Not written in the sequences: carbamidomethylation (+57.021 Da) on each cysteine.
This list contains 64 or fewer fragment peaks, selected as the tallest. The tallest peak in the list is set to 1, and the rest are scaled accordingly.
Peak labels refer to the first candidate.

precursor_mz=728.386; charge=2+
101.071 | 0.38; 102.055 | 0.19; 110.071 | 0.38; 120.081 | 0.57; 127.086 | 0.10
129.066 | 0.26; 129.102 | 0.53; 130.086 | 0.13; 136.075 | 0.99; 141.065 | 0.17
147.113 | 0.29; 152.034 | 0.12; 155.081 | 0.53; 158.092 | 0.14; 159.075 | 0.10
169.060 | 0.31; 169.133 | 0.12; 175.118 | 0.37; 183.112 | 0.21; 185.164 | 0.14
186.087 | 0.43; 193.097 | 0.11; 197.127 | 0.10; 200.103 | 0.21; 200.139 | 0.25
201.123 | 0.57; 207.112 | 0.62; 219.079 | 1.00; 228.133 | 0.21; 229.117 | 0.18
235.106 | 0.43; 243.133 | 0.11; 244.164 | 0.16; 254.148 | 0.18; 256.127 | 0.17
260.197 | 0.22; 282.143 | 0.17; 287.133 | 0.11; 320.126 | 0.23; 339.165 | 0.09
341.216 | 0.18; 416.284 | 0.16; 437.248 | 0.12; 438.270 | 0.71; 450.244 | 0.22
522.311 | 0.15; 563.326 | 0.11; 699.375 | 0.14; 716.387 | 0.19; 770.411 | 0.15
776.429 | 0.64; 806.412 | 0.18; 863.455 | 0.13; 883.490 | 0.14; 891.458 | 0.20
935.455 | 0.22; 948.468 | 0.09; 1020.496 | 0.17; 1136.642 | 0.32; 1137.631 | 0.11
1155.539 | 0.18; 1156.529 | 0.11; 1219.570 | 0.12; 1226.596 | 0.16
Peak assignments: 219.079: b2, 438.270: y4, 120.081: imm(F), 129.102: y1-H2O, 155.081: b2-CH4SO, 101.071: imm(Q), 1136.642: y11, 147.113: y1, 320.126: b3, 254.148: int(PGV), 341.216: y3, 256.127: b3-CH4SO, 244.164: y2, 770.411: y7, 130.086: y1-NH3
Peptide: M(+15.99)ATPGVLGFQPPPK
Chance of being right: 0.99
Also possible: -
Elemental formula: C67H106N16O18S; Calculated mass: 1454.7592 Da; Cleavages seen: 7 of 13; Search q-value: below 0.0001
Likely interfering peptide: AYAQEDPLEVYR (2+), giving 175.118: y1, 235.106: b2, 437.248: y3, 776.429: y6, 891.458: y7, 1020.496: y8

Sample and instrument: The biological source of the sample is Phaeocystis antarctica. Proteins were cut into peptides with trypsin. Source instrument: Q Exactive.